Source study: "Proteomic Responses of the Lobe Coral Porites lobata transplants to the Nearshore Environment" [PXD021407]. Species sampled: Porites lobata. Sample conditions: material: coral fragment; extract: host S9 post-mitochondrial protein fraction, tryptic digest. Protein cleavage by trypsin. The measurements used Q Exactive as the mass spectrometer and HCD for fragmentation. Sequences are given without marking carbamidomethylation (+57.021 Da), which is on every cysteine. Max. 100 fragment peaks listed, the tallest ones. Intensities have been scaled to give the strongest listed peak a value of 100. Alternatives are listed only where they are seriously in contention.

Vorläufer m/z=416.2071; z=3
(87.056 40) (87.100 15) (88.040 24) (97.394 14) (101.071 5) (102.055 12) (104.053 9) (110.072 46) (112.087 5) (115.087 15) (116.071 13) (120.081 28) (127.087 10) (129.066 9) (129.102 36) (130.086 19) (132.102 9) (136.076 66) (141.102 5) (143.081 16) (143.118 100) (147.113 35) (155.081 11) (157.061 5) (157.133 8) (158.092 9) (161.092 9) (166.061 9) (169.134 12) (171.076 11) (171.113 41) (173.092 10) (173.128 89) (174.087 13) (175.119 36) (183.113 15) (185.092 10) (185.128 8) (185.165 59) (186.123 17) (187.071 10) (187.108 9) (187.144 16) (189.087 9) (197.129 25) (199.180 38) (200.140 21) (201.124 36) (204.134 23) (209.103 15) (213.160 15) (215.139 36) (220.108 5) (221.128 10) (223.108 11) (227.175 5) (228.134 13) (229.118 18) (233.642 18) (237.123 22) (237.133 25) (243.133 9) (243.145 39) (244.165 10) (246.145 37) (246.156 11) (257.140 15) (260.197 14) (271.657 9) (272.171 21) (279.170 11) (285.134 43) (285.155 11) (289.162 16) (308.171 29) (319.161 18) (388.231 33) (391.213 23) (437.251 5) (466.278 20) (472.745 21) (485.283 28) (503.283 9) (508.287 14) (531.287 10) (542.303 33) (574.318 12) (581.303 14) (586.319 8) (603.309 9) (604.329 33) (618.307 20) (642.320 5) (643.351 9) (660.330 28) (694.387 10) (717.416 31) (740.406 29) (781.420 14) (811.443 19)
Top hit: NSTYSLDYRK [0.90]
Calculated monoisotopic mass: 1245.5990 Da
Error: +0.4 ppm
Intensity explained: 18%
Cleavages seen: 6 of 9
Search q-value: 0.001
Peak identities: 136.076 -> Y immonium, 87.056 -> a1, 129.102 -> y1-H2O, 147.113 -> y1, 88.040 -> D immonium, 391.213 -> y6++, 472.745 -> y7++, 466.278 -> y3, 130.086 -> y1-NH3, 233.642 -> y3++, 581.303 -> y4, 781.420 -> y6, 174.087 -> a2, 694.387 -> y5, 112.087 -> R-NH3 immonium
Probably mixed in: SLVHAPTGPVNR (3+, m/z 416.57): 175.119 -> y1, 201.124 -> b2, 289.162 -> y2, 388.231 -> y3, 437.251 -> b4, 485.283 -> y4, 508.287 -> b5, 542.303 -> y5, 643.351 -> y6, 740.406 -> y7, 811.443 -> y8